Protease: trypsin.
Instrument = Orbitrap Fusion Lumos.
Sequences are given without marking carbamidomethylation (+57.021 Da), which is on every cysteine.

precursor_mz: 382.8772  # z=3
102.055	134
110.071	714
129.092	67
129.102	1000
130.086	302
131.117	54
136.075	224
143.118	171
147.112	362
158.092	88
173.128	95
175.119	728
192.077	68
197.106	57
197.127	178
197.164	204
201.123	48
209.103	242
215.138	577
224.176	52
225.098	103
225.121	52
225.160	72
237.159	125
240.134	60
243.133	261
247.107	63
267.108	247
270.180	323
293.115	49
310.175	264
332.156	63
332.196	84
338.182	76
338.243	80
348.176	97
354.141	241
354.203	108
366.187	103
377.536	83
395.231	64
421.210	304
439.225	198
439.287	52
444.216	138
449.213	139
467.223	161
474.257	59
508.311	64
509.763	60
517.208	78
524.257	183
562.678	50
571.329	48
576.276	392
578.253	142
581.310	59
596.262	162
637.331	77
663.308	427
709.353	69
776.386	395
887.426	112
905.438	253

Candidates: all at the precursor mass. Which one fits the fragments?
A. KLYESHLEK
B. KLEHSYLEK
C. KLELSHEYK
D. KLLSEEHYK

KLELSHEYK, choice C.

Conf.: 0.99
Peak identities: 102.055 imm(E), 110.071 imm(H), 129.102 y1-H2O, 130.086 y1-NH3, 136.075 imm(Y), 147.112 y1, 224.176 b2-H2O, 225.160 b2-NH3, 310.175 y2, 332.156 y5^2+, 338.182 LSH internal, 354.141 SHE internal, 354.203 b3-NH3, 421.210 y3-H2O, 439.225 y3, 444.216 y7-H2O^2+, 467.223 ELSH internal, 509.763 y8^2+, 576.276 y4, 663.308 y5, 776.386 y6, 887.426 y7-H2O, 905.438 y7